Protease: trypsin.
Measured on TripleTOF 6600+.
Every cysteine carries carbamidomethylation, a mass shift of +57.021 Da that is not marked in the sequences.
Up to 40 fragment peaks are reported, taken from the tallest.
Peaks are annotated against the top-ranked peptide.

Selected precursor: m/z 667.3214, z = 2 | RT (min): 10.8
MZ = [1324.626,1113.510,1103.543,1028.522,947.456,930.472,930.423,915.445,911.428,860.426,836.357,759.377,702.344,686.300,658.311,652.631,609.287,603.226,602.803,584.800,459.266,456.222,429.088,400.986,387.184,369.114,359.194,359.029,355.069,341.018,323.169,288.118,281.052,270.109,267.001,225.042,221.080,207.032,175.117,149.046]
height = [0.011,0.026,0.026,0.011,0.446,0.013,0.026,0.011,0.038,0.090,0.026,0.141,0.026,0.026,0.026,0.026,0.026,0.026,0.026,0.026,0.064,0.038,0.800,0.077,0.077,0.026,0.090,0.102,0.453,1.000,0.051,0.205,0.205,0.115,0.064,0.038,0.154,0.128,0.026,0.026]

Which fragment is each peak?
y1 (175.117); b3-H2O (270.109); b3 (288.118); a4 (359.194); b4 (387.184); y4 (459.266); y12^2 (602.803); precursor-H2O^2 (658.311); y6 (702.344); y7 (759.377); y8 (860.426); y9-NH3 (930.423); y9 (947.456); y10-H2O (1028.522); y11 (1103.543)

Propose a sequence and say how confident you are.
1. [Acetyl]-STGVSTGDQNGLR (prob. 0.99)

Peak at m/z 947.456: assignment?
It is y9 at m/z 947.456: the last 9 residues (STGDQNGLR), charge 1+.